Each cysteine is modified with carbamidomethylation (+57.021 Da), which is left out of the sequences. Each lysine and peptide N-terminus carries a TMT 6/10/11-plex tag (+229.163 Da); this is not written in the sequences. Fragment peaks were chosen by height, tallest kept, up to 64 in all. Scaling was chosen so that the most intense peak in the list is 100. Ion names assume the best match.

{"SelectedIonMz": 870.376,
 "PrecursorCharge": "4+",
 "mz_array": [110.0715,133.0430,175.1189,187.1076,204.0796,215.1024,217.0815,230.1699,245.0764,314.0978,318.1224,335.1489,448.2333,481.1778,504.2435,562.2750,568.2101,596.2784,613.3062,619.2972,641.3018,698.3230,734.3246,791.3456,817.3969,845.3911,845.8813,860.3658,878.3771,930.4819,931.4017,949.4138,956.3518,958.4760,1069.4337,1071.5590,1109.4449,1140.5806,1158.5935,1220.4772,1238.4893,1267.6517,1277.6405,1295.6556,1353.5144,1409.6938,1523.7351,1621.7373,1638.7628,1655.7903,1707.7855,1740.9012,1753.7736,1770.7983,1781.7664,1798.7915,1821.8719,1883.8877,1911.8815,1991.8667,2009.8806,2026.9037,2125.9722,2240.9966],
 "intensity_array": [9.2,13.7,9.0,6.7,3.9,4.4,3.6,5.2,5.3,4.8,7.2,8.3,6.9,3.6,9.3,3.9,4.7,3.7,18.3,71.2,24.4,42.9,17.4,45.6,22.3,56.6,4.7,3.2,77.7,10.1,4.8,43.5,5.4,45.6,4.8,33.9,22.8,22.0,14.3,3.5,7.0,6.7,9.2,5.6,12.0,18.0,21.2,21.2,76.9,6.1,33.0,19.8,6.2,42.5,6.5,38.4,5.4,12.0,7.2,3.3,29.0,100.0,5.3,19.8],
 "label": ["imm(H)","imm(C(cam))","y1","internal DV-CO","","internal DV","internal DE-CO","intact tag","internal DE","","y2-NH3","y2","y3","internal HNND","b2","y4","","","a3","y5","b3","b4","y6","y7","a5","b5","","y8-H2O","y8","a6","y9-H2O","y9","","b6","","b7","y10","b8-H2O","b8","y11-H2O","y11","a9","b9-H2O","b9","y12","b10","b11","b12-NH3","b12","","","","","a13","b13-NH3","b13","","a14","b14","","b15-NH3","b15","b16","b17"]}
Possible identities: {"CNHGFILSHNNDCIDVDECASGN(deam)GNLCR": "99%"}
Mods: deamidation on N23
Elemental formula: C136[13C]4H217N44[15N]O51S4
Observed mass: 3477.475 Da
Stretches of unproven order: C1-N2

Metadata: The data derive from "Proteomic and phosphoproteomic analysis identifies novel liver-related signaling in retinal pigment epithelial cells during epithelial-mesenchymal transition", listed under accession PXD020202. Source species: Homo sapiens. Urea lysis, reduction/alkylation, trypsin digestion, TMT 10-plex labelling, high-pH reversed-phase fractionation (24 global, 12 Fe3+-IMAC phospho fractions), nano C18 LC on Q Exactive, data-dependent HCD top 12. Experimental condition: strain: hiPSC-derived retinal pigment epithelium (from IMR-90 fibroblast iPSCs); material: cells. Proteolysis: trypsin. Mass spectrometer: Q Exactive. The peak lists were processed by MaxQuant, which moves fragments of known charge to their 1+ m/z.